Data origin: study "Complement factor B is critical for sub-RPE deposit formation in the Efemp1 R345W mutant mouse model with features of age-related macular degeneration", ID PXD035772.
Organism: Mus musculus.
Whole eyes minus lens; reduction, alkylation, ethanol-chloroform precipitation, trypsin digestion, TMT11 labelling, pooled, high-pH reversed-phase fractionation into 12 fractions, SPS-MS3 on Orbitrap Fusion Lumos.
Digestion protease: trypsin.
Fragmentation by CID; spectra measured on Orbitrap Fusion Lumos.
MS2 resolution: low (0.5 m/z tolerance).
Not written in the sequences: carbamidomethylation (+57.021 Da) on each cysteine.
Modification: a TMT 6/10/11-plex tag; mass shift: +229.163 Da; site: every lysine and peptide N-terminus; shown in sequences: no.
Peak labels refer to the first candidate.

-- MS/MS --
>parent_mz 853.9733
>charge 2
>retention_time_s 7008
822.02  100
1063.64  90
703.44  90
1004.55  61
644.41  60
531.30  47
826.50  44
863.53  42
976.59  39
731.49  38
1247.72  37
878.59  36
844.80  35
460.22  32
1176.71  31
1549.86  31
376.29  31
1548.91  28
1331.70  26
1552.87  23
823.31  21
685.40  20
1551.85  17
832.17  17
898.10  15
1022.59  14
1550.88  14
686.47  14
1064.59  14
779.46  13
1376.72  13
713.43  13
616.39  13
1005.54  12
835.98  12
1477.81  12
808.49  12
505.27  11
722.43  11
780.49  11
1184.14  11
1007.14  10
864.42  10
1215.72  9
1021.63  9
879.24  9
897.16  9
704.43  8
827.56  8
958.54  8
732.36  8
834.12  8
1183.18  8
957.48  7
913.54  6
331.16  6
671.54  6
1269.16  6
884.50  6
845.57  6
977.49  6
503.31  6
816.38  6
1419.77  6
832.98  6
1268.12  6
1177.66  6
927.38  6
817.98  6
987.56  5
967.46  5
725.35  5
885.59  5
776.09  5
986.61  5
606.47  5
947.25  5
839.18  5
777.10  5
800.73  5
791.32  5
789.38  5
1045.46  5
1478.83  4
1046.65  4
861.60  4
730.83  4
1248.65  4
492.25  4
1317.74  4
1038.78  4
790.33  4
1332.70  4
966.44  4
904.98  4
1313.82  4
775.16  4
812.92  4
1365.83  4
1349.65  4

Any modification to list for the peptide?
Nope.

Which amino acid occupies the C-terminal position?
The residue is lysine (K).

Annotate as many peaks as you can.
y1 +K	376.29
y2 +E	505.27
y3 +T	606.47
y4 +P	703.44
y5 +C	863.53
y6 +L	976.59
y7 +S	1063.64
y8 +I	1176.71
y9 +A	1247.72
y10 +E	1376.72
b1 +T	331.16
b2 +E	460.22
b3 +A	531.30
b4 +I	644.41
b5 +S	731.49
b7 +LC	1004.55
b10 +PTE	1331.70
y4-H2O	685.40
y6-H2O	958.54
b5-H2O	713.43
b6-H2O	826.50
b7-H2O	986.61
b10-H2O	1313.82
a3	503.31
a4	616.39
precursor-H2O^2	844.80
y4 M+1	704.43
b5 M+1	732.36
b6-H2O M+1	827.56
y5 M+1	864.42
y6 M+1	977.49
b7 M+1	1005.54
y7 M+1	1064.59
y8 M+1	1177.66
y9 M+1	1248.65
b10 M+1	1332.70

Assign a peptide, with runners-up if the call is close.
TEAISLCPTEK
Match probability: 0.99
Next best: none close

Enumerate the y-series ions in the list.
y1, y2, y3, y4, y5, y6, y7, y8, y9 and y10.

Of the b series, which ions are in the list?
b1, b2, b3, b4, b5, b7 and b10.

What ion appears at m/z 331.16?
At m/z 331.16 the ion is b1, which denotes the first residue (T), charge 1+.

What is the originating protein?
Mitochondrial import receptor subunit TOM70 (Tomm70, Q9CZW5), residues 141 to 151 (other genes whose proteins hold it: 1).